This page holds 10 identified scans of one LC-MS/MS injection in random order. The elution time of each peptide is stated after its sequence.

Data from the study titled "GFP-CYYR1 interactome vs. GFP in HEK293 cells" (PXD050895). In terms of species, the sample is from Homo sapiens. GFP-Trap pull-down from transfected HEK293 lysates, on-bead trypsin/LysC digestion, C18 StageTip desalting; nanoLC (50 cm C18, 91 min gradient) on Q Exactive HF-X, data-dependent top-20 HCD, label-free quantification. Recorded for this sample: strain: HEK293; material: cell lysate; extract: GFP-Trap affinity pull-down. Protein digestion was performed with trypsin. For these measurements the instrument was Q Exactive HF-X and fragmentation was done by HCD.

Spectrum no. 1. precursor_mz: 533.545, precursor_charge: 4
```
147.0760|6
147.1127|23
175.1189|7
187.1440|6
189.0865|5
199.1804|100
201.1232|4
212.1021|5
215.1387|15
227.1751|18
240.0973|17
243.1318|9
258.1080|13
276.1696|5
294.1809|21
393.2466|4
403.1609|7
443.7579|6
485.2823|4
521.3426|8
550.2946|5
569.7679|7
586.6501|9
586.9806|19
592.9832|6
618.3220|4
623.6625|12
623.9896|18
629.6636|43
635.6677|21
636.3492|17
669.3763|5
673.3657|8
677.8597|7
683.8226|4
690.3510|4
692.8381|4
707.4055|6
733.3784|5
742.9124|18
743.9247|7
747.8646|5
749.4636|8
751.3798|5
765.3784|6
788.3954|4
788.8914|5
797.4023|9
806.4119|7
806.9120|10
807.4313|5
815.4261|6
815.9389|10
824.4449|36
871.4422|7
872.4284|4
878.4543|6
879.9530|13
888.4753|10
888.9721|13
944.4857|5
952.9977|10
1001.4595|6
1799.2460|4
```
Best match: LIEQYALREEHIDKVFK - 0.99
Peak labels:
```
147.0760|6 = n/a
147.1127|23 = y1
175.1189|7 = n/a
187.1440|6 = n/a
189.0865|5 = n/a
199.1804|100 = a2
201.1232|4 = n/a
212.1021|5 = n/a
215.1387|15 = int IE-CO
227.1751|18 = b2
240.0973|17 = int EQ-H2O
243.1318|9 = int IE
258.1080|13 = int EQ
276.1696|5 = y2-H2O
294.1809|21 = y2
393.2466|4 = y3
403.1609|7 = n/a
443.7579|6 = y7²⁺
485.2823|4 = b8-H2O²⁺
521.3426|8 = y4
550.2946|5 = b9-NH3²⁺
569.7679|7 = n/a
586.6501|9 = n/a
586.9806|19 = n/a
592.9832|6 = n/a
618.3220|4 = n/a
623.6625|12 = n/a
623.9896|18 = n/a
629.6636|43 = n/a
635.6677|21 = y15³⁺
636.3492|17 = n/a
669.3763|5 = n/a
673.3657|8 = y16³⁺
677.8597|7 = n/a
683.8226|4 = n/a
690.3510|4 = n/a
692.8381|4 = n/a
707.4055|6 = y11²⁺
733.3784|5 = n/a
742.9124|18 = y12²⁺
743.9247|7 = n/a
747.8646|5 = n/a
749.4636|8 = y6
751.3798|5 = n/a
765.3784|6 = n/a
788.3954|4 = n/a
788.8914|5 = n/a
797.4023|9 = b13-NH3²⁺
806.4119|7 = n/a
806.9120|10 = n/a
807.4313|5 = n/a
815.4261|6 = n/a
815.9389|10 = y13-NH3²⁺
824.4449|36 = y13²⁺
871.4422|7 = n/a
872.4284|4 = n/a
878.4543|6 = n/a
879.9530|13 = y14-NH3²⁺
888.4753|10 = y14²⁺
888.9721|13 = y14²⁺ iso1
944.4857|5 = y15-NH3²⁺
952.9977|10 = y15²⁺
1001.4595|6 = n/a
1799.2460|4 = n/a
```
Elution time: 51.1 minutes

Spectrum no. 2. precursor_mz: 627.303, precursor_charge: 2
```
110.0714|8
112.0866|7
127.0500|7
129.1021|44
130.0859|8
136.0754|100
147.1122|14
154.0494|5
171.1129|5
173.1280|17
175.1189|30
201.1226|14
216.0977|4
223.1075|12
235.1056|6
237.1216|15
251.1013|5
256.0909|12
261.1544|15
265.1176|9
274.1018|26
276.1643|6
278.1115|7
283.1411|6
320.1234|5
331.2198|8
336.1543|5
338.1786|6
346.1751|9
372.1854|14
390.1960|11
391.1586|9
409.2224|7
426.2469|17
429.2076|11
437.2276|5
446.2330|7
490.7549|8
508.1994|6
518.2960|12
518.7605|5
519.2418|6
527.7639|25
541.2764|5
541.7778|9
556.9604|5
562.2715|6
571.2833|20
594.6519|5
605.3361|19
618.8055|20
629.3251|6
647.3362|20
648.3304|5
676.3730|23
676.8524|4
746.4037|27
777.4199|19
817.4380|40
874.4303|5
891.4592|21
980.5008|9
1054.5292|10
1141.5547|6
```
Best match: GDTYAVEKEGGK - 0.99
Peak labels:
```
110.0714|8 = n/a
112.0866|7 = n/a
127.0500|7 = n/a
129.1021|44 = y1-H2O
130.0859|8 = y1-NH3
136.0754|100 = Y immonium
147.1122|14 = y1
154.0494|5 = n/a
171.1129|5 = int AV
173.1280|17 = n/a
175.1189|30 = n/a
201.1226|14 = n/a
216.0977|4 = n/a
223.1075|12 = n/a
235.1056|6 = int YA
237.1216|15 = int TY-CO
251.1013|5 = n/a
256.0909|12 = b3-H2O
261.1544|15 = y3
265.1176|9 = int TY
274.1018|26 = b3
276.1643|6 = n/a
278.1115|7 = n/a
283.1411|6 = n/a
320.1234|5 = n/a
331.2198|8 = n/a
336.1543|5 = int TYA
338.1786|6 = n/a
346.1751|9 = n/a
372.1854|14 = y4-H2O
390.1960|11 = y4
391.1586|9 = n/a
409.2224|7 = y8²⁺
426.2469|17 = n/a
429.2076|11 = n/a
437.2276|5 = n/a
446.2330|7 = n/a
490.7549|8 = y9²⁺
508.1994|6 = b5
518.2960|12 = y5
518.7605|5 = n/a
519.2418|6 = n/a
527.7639|25 = n/a
541.2764|5 = y10²⁺
541.7778|9 = n/a
556.9604|5 = n/a
562.2715|6 = n/a
571.2833|20 = n/a
594.6519|5 = n/a
605.3361|19 = n/a
618.8055|20 = n/a
629.3251|6 = y6-H2O
647.3362|20 = y6
648.3304|5 = n/a
676.3730|23 = n/a
676.8524|4 = n/a
746.4037|27 = y7
777.4199|19 = n/a
817.4380|40 = y8
874.4303|5 = n/a
891.4592|21 = n/a
980.5008|9 = y9
1054.5292|10 = n/a
1141.5547|6 = n/a
```
Probably mixed in: LSYNTASNKTR (2+, m/z 627.82): 175.12 (y1); 201.12 (b2); 276.16 (y2); 605.34 (y5); 676.37 (y6); 777.42 (y7); 891.46 (y8); 1054.53 (y9); 1141.55 (y10)
Elution time: 20.0 minutes

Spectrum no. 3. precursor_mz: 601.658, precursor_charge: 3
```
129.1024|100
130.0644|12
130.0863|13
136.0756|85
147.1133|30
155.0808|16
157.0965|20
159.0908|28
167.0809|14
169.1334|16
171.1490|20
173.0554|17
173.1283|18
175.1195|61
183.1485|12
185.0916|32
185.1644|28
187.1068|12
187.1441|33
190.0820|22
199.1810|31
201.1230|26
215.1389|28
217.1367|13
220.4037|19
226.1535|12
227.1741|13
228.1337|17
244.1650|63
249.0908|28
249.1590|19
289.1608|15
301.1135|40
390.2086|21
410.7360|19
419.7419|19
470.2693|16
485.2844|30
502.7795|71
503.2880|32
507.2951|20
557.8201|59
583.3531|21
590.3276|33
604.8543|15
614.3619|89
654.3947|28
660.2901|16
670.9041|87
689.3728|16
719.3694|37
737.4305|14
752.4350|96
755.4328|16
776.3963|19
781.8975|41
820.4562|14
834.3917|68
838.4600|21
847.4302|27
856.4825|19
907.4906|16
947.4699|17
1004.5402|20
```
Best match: RAIELATTLDESLTNR - 0.99
Peak labels:
```
129.1024|100 = n/a
130.0644|12 = n/a
130.0863|13 = n/a
136.0756|85 = n/a
147.1133|30 = n/a
155.0808|16 = n/a
157.0965|20 = n/a
159.0908|28 = n/a
167.0809|14 = n/a
169.1334|16 = n/a
171.1490|20 = n/a
173.0554|17 = n/a
173.1283|18 = n/a
175.1195|61 = y1
183.1485|12 = n/a
185.0916|32 = n/a
185.1644|28 = n/a
187.1068|12 = n/a
187.1441|33 = n/a
190.0820|22 = n/a
199.1810|31 = n/a
201.1230|26 = n/a
215.1389|28 = n/a
217.1367|13 = n/a
220.4037|19 = n/a
226.1535|12 = n/a
227.1741|13 = n/a
228.1337|17 = n/a
244.1650|63 = n/a
249.0908|28 = n/a
249.1590|19 = n/a
289.1608|15 = y2
301.1135|40 = n/a
390.2086|21 = y3
410.7360|19 = n/a
419.7419|19 = b8-H2O²⁺
470.2693|16 = b4
485.2844|30 = b9²⁺
502.7795|71 = n/a
503.2880|32 = y4
507.2951|20 = n/a
557.8201|59 = n/a
583.3531|21 = b5
590.3276|33 = y5
604.8543|15 = n/a
614.3619|89 = n/a
654.3947|28 = b6
660.2901|16 = n/a
670.9041|87 = n/a
689.3728|16 = n/a
719.3694|37 = y6
737.4305|14 = b7-H2O
752.4350|96 = n/a
755.4328|16 = b7
776.3963|19 = n/a
781.8975|41 = n/a
820.4562|14 = n/a
834.3917|68 = y7
838.4600|21 = n/a
847.4302|27 = n/a
856.4825|19 = b8
907.4906|16 = n/a
947.4699|17 = y8
1004.5402|20 = n/a
```
Elution time: 59.1 minutes

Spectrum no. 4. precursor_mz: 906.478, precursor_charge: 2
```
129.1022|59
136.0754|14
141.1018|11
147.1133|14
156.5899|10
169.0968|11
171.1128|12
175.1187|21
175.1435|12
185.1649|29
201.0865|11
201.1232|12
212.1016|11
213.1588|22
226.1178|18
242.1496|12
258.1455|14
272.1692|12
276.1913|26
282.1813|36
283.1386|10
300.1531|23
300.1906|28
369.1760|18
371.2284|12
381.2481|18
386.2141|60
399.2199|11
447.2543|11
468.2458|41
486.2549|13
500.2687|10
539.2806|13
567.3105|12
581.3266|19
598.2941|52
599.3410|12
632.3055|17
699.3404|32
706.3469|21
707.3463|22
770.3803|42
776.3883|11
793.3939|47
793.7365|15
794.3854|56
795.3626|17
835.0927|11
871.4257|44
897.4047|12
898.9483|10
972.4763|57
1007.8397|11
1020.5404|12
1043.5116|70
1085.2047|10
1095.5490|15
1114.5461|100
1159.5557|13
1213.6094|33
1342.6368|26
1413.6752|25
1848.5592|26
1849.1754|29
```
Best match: VLSVAEVAATTATPDGGPR - 0.99
Peak labels:
```
129.1022|59 = n/a
136.0754|14 = n/a
141.1018|11 = n/a
147.1133|14 = n/a
156.5899|10 = n/a
169.0968|11 = n/a
171.1128|12 = int VA
175.1187|21 = y1
175.1435|12 = n/a
185.1649|29 = a2
201.0865|11 = int AE
201.1232|12 = int LS
212.1016|11 = int GGP
213.1588|22 = b2
226.1178|18 = n/a
242.1496|12 = int VAA
258.1455|14 = int SVA
272.1692|12 = y2
276.1913|26 = n/a
282.1813|36 = b3-H2O
283.1386|10 = n/a
300.1531|23 = int VAE
300.1906|28 = b3
369.1760|18 = n/a
371.2284|12 = int LSVA
381.2481|18 = b4-H2O
386.2141|60 = y4
399.2199|11 = int VAEV
447.2543|11 = n/a
468.2458|41 = n/a
486.2549|13 = n/a
500.2687|10 = n/a
539.2806|13 = n/a
567.3105|12 = n/a
581.3266|19 = b6-H2O
598.2941|52 = y6
599.3410|12 = b6
632.3055|17 = n/a
699.3404|32 = y7
706.3469|21 = n/a
707.3463|22 = y15²⁺
770.3803|42 = y8
776.3883|11 = n/a
793.3939|47 = n/a
793.7365|15 = n/a
794.3854|56 = n/a
795.3626|17 = n/a
835.0927|11 = n/a
871.4257|44 = y9
897.4047|12 = n/a
898.9483|10 = n/a
972.4763|57 = y10
1007.8397|11 = n/a
1020.5404|12 = n/a
1043.5116|70 = y11
1085.2047|10 = n/a
1095.5490|15 = n/a
1114.5461|100 = y12
1159.5557|13 = n/a
1213.6094|33 = y13
1342.6368|26 = y14
1413.6752|25 = y15
1848.5592|26 = n/a
1849.1754|29 = n/a
```
Elution time: 62.0 minutes

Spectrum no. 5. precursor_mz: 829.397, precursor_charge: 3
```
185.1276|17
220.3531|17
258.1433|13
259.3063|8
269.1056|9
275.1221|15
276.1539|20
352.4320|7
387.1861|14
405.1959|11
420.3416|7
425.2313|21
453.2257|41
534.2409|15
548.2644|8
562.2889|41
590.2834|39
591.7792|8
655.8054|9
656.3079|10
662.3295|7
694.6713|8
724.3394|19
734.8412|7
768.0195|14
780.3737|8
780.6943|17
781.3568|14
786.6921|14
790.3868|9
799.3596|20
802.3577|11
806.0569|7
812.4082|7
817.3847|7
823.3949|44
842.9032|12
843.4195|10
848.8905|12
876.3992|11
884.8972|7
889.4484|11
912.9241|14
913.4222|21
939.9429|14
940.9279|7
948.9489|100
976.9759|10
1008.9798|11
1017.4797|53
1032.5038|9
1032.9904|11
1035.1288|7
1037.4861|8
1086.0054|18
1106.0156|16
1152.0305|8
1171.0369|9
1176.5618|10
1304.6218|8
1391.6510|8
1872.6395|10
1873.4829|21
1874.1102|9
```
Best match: ALMHHPDRHSGASAEVQKEEEK - 0.99
Peak labels:
```
185.1276|17 = b2
220.3531|17 = n/a
258.1433|13 = y2-H2O
259.3063|8 = n/a
269.1056|9 = int MH
275.1221|15 = int HH
276.1539|20 = y2
352.4320|7 = n/a
387.1861|14 = y3-H2O
405.1959|11 = y3
420.3416|7 = n/a
425.2313|21 = a4
453.2257|41 = b4
534.2409|15 = y4
548.2644|8 = b9²⁺
562.2889|41 = a5
590.2834|39 = b5
591.7792|8 = b10²⁺
655.8054|9 = b12²⁺
656.3079|10 = b12²⁺ iso1
662.3295|7 = y5
694.6713|8 = n/a
724.3394|19 = y19³⁺
734.8412|7 = b14²⁺
768.0195|14 = y20³⁺
780.3737|8 = n/a
780.6943|17 = n/a
781.3568|14 = n/a
786.6921|14 = n/a
790.3868|9 = y6
799.3596|20 = b15²⁺
802.3577|11 = b7
806.0569|7 = n/a
812.4082|7 = n/a
817.3847|7 = n/a
823.3949|44 = prec-H2O³⁺
842.9032|12 = y15²⁺
843.4195|10 = n/a
848.8905|12 = b16²⁺
876.3992|11 = n/a
884.8972|7 = n/a
889.4484|11 = y7
912.9241|14 = b17²⁺
913.4222|21 = b17²⁺ iso1
939.9429|14 = y17-H2O²⁺
940.9279|7 = n/a
948.9489|100 = y17²⁺
976.9759|10 = b18²⁺
1008.9798|11 = y18-NH3²⁺
1017.4797|53 = y18²⁺
1032.5038|9 = b19-H2O²⁺
1032.9904|11 = b19-NH3²⁺
1035.1288|7 = n/a
1037.4861|8 = n/a
1086.0054|18 = y19²⁺
1106.0156|16 = b20²⁺
1152.0305|8 = n/a
1171.0369|9 = n/a
1176.5618|10 = y10
1304.6218|8 = y12
1391.6510|8 = y13
1872.6395|10 = n/a
1873.4829|21 = n/a
1874.1102|9 = n/a
```
Elution time: 19.4 minutes

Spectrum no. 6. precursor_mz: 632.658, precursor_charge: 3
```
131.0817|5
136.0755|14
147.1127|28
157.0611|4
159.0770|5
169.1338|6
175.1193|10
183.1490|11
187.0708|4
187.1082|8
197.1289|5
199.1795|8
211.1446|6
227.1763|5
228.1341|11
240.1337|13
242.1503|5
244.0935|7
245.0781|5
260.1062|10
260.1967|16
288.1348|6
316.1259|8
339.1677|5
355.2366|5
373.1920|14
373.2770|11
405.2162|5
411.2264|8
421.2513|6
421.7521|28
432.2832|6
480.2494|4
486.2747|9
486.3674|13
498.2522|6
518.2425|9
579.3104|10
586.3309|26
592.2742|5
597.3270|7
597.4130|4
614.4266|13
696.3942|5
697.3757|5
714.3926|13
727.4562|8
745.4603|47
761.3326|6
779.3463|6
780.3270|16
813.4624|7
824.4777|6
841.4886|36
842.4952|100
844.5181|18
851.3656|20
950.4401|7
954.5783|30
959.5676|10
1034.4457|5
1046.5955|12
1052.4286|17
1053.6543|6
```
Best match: EKFMQDASDVMQLLLK - 0.99
Peak labels:
```
131.0817|5 = n/a
136.0755|14 = n/a
147.1127|28 = y1
157.0611|4 = n/a
159.0770|5 = n/a
169.1338|6 = n/a
175.1193|10 = n/a
183.1490|11 = n/a
187.0708|4 = n/a
187.1082|8 = n/a
197.1289|5 = n/a
199.1795|8 = n/a
211.1446|6 = n/a
227.1763|5 = n/a
228.1341|11 = n/a
240.1337|13 = b2-H2O
242.1503|5 = n/a
244.0935|7 = n/a
245.0781|5 = n/a
260.1062|10 = n/a
260.1967|16 = y2
288.1348|6 = n/a
316.1259|8 = n/a
339.1677|5 = n/a
355.2366|5 = int QLL
373.1920|14 = int MQL
373.2770|11 = y3
405.2162|5 = b3
411.2264|8 = n/a
421.2513|6 = n/a
421.7521|28 = n/a
432.2832|6 = n/a
480.2494|4 = n/a
486.2747|9 = int MQLL
486.3674|13 = y4
498.2522|6 = n/a
518.2425|9 = b4-H2O
579.3104|10 = n/a
586.3309|26 = n/a
592.2742|5 = n/a
597.3270|7 = n/a
597.4130|4 = n/a
614.4266|13 = y5
696.3942|5 = n/a
697.3757|5 = n/a
714.3926|13 = n/a
727.4562|8 = n/a
745.4603|47 = y6
761.3326|6 = b6-H2O
779.3463|6 = b6
780.3270|16 = n/a
813.4624|7 = n/a
824.4777|6 = n/a
841.4886|36 = n/a
842.4952|100 = n/a
844.5181|18 = y7
851.3656|20 = n/a
950.4401|7 = n/a
954.5783|30 = n/a
959.5676|10 = y8
1034.4457|5 = n/a
1046.5955|12 = y9
1052.4286|17 = b9
1053.6543|6 = n/a
```
Probably mixed in: KPFGAILNLVPLAESVVK (3+, m/z 632.38): 432.28 (y4); 727.46 (b7); 841.49 (b8); 842.50 (y8); 954.58 (b9); 1053.65 (b10)
Elution time: 91.2 minutes

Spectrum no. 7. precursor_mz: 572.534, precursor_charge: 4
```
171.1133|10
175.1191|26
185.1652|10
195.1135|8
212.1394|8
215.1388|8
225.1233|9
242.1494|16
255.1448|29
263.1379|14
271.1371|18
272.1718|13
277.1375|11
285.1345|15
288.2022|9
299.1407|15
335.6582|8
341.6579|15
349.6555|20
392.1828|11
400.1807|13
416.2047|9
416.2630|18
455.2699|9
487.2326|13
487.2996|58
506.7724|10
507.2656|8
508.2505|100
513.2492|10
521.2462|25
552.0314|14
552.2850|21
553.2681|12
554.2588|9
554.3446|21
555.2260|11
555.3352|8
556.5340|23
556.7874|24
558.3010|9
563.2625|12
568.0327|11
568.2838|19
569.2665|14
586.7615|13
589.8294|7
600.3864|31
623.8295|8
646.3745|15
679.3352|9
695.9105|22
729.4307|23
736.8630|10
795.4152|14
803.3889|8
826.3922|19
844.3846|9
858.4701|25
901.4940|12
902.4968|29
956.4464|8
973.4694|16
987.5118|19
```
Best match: RQM(ox)HETLEMKEEEIAQLR - 0.85; RQMHETLEM(ox)KEEEIAQLR - 0.10
The peaks do not settle the modification site.
Peak labels, taking the likeliest candidate:
```
171.1133|10 = n/a
175.1191|26 = y1
185.1652|10 = n/a
195.1135|8 = n/a
212.1394|8 = n/a
215.1388|8 = n/a
225.1233|9 = n/a
242.1494|16 = n/a
255.1448|29 = n/a
263.1379|14 = n/a
271.1371|18 = n/a
272.1718|13 = n/a
277.1375|11 = n/a
285.1345|15 = b4²⁺
288.2022|9 = y2
299.1407|15 = n/a
335.6582|8 = n/a
341.6579|15 = n/a
349.6555|20 = b5²⁺
392.1828|11 = n/a
400.1807|13 = b6²⁺
416.2047|9 = n/a
416.2630|18 = y3
455.2699|9 = n/a
487.2326|13 = n/a
487.2996|58 = y4
506.7724|10 = n/a
507.2656|8 = n/a
508.2505|100 = n/a
513.2492|10 = n/a
521.2462|25 = b8²⁺
552.0314|14 = n/a
552.2850|21 = n/a
553.2681|12 = n/a
554.2588|9 = n/a
554.3446|21 = n/a
555.2260|11 = n/a
555.3352|8 = n/a
556.5340|23 = prec-CH4SO⁴⁺
556.7874|24 = prec-CH4SO⁴⁺ iso1
558.3010|9 = y9²⁺
563.2625|12 = b13³⁺
568.0327|11 = prec-H2O⁴⁺
568.2838|19 = prec-NH3⁴⁺
569.2665|14 = b4
586.7615|13 = b9²⁺
589.8294|7 = n/a
600.3864|31 = y5
623.8295|8 = y10²⁺
646.3745|15 = n/a
679.3352|9 = y11-H2O²⁺
695.9105|22 = n/a
729.4307|23 = y6
736.8630|10 = n/a
795.4152|14 = y13²⁺
803.3889|8 = n/a
826.3922|19 = n/a
844.3846|9 = b13²⁺
858.4701|25 = y7
901.4940|12 = n/a
902.4968|29 = n/a
956.4464|8 = n/a
973.4694|16 = n/a
987.5118|19 = y8
```
Elution time: 39.0 minutes

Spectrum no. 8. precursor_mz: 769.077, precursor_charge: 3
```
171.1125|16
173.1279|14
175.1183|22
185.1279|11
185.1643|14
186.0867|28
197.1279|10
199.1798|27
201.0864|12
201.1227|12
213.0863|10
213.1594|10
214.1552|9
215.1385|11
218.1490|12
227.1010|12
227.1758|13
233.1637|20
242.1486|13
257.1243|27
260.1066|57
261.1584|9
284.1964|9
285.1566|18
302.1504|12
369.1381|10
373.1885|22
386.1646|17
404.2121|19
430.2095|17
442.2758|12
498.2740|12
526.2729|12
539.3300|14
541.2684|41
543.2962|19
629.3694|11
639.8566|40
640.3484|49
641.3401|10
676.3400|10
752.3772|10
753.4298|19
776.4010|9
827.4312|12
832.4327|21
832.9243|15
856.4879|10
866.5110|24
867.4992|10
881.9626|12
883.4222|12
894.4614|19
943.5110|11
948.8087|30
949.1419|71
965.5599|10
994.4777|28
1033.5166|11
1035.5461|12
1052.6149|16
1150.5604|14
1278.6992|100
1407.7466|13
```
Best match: GIMQLVGQAEPESVLLVHGEAK - 0.99
Peak labels:
```
171.1125|16 = b2
173.1279|14 = n/a
175.1183|22 = n/a
185.1279|11 = n/a
185.1643|14 = int LV-CO
186.0867|28 = int GQ
197.1279|10 = n/a
199.1798|27 = int LL-CO
201.0864|12 = int AE
201.1227|12 = y2-NH3
213.0863|10 = n/a
213.1594|10 = int LV
214.1552|9 = int QL-CO
215.1385|11 = n/a
218.1490|12 = y2
227.1010|12 = int EP
227.1758|13 = int LL
233.1637|20 = n/a
242.1486|13 = int QL
257.1243|27 = int GQA
260.1066|57 = int MQ
261.1584|9 = n/a
284.1964|9 = n/a
285.1566|18 = int VGQ
302.1504|12 = b3
369.1381|10 = n/a
373.1885|22 = int IMQ
386.1646|17 = int GQAE
404.2121|19 = y4
430.2095|17 = b4
442.2758|12 = n/a
498.2740|12 = n/a
526.2729|12 = b5-NH3
539.3300|14 = n/a
541.2684|41 = y5
543.2962|19 = b5
629.3694|11 = n/a
639.8566|40 = y12²⁺
640.3484|49 = y6
641.3401|10 = n/a
676.3400|10 = n/a
752.3772|10 = n/a
753.4298|19 = y7
776.4010|9 = n/a
827.4312|12 = b8
832.4327|21 = y16²⁺
832.9243|15 = n/a
856.4879|10 = n/a
866.5110|24 = y8
867.4992|10 = n/a
881.9626|12 = y17²⁺
883.4222|12 = n/a
894.4614|19 = n/a
943.5110|11 = n/a
948.8087|30 = n/a
949.1419|71 = n/a
965.5599|10 = y9
994.4777|28 = n/a
1033.5166|11 = n/a
1035.5461|12 = b20-H2O²⁺
1052.6149|16 = y10
1150.5604|14 = n/a
1278.6992|100 = y12
1407.7466|13 = y13
```
Elution time: 77.5 minutes

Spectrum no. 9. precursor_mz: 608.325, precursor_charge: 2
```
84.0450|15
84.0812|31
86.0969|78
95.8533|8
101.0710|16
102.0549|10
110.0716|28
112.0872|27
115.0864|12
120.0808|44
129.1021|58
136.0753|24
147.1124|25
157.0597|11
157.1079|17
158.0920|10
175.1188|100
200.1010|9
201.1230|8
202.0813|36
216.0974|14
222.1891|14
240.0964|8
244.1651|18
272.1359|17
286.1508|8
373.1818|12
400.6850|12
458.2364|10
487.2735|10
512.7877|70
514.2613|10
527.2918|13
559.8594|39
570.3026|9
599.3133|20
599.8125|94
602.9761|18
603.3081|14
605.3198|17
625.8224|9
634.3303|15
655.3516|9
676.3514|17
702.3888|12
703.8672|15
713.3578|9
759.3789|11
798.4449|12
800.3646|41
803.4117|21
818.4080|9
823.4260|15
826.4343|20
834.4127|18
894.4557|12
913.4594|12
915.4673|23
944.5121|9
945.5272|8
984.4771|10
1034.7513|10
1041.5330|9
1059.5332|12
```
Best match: RDLEQAISQR - 0.99
Peak labels:
```
84.0450|15 = E-H2O immonium
84.0812|31 = n/a
86.0969|78 = L/I immonium
95.8533|8 = n/a
101.0710|16 = Q immonium
102.0549|10 = E immonium
110.0716|28 = n/a
112.0872|27 = R-NH3 immonium
115.0864|12 = n/a
120.0808|44 = n/a
129.1021|58 = n/a
136.0753|24 = n/a
147.1124|25 = n/a
157.0597|11 = n/a
157.1079|17 = y1-H2O
158.0920|10 = y1-NH3
175.1188|100 = y1
200.1010|9 = n/a
201.1230|8 = n/a
202.0813|36 = n/a
216.0974|14 = n/a
222.1891|14 = n/a
240.0964|8 = n/a
244.1651|18 = n/a
272.1359|17 = b2
286.1508|8 = y2-NH3
373.1818|12 = y3-NH3
400.6850|12 = n/a
458.2364|10 = n/a
487.2735|10 = n/a
512.7877|70 = n/a
514.2613|10 = b4
527.2918|13 = n/a
559.8594|39 = n/a
570.3026|9 = n/a
599.3133|20 = prec-H2O²⁺
599.8125|94 = prec-NH3²⁺
602.9761|18 = n/a
603.3081|14 = n/a
605.3198|17 = n/a
625.8224|9 = n/a
634.3303|15 = n/a
655.3516|9 = n/a
676.3514|17 = n/a
702.3888|12 = y6
703.8672|15 = n/a
713.3578|9 = b6
759.3789|11 = n/a
798.4449|12 = a7
800.3646|41 = n/a
803.4117|21 = n/a
818.4080|9 = n/a
823.4260|15 = n/a
826.4343|20 = b7
834.4127|18 = n/a
894.4557|12 = n/a
913.4594|12 = b8
915.4673|23 = n/a
944.5121|9 = y8
945.5272|8 = n/a
984.4771|10 = n/a
1034.7513|10 = n/a
1041.5330|9 = b9
1059.5332|12 = y9
```
Probably mixed in: GASSPYGAPGTPR (2+, m/z 609.30): 216.10 (b3); 527.29 (y5); 655.35 (y7); 915.47 (y9)
Elution time: 29.8 minutes

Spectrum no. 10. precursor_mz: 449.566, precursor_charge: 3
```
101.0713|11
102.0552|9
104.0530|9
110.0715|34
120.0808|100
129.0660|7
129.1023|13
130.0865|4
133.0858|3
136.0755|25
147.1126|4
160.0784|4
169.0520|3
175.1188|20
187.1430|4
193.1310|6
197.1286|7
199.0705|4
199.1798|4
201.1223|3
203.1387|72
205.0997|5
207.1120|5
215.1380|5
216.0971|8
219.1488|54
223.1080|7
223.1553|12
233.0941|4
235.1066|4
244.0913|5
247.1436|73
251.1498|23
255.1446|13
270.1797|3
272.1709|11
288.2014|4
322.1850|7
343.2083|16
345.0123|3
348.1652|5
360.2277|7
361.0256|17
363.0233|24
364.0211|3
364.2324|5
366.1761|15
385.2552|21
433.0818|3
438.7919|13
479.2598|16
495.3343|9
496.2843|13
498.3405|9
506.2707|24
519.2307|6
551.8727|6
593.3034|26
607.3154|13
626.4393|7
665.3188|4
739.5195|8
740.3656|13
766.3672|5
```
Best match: HIDLQFSYAPR - 0.99
Peak labels:
```
101.0713|11 = Q immonium
102.0552|9 = n/a
104.0530|9 = n/a
110.0715|34 = H immonium
120.0808|100 = F immonium
129.0660|7 = n/a
129.1023|13 = n/a
130.0865|4 = n/a
133.0858|3 = n/a
136.0755|25 = Y immonium
147.1126|4 = n/a
160.0784|4 = n/a
169.0520|3 = n/a
175.1188|20 = y1
187.1430|4 = n/a
193.1310|6 = n/a
197.1286|7 = n/a
199.0705|4 = n/a
199.1798|4 = n/a
201.1223|3 = n/a
203.1387|72 = n/a
205.0997|5 = n/a
207.1120|5 = int FS-CO
215.1380|5 = n/a
216.0971|8 = n/a
219.1488|54 = n/a
223.1080|7 = n/a
223.1553|12 = a2
233.0941|4 = n/a
235.1066|4 = int FS
244.0913|5 = n/a
247.1436|73 = n/a
251.1498|23 = b2
255.1446|13 = y2-NH3
270.1797|3 = n/a
272.1709|11 = y2
288.2014|4 = n/a
322.1850|7 = n/a
343.2083|16 = y3
345.0123|3 = n/a
348.1652|5 = b3-H2O
360.2277|7 = n/a
361.0256|17 = n/a
363.0233|24 = n/a
364.0211|3 = n/a
364.2324|5 = n/a
366.1761|15 = b3
385.2552|21 = n/a
433.0818|3 = n/a
438.7919|13 = n/a
479.2598|16 = b4
495.3343|9 = n/a
496.2843|13 = n/a
498.3405|9 = n/a
506.2707|24 = y4
519.2307|6 = n/a
551.8727|6 = n/a
593.3034|26 = y5
607.3154|13 = b5
626.4393|7 = n/a
665.3188|4 = n/a
739.5195|8 = n/a
740.3656|13 = y6
766.3672|5 = n/a
```
Elution time: 53.7 minutes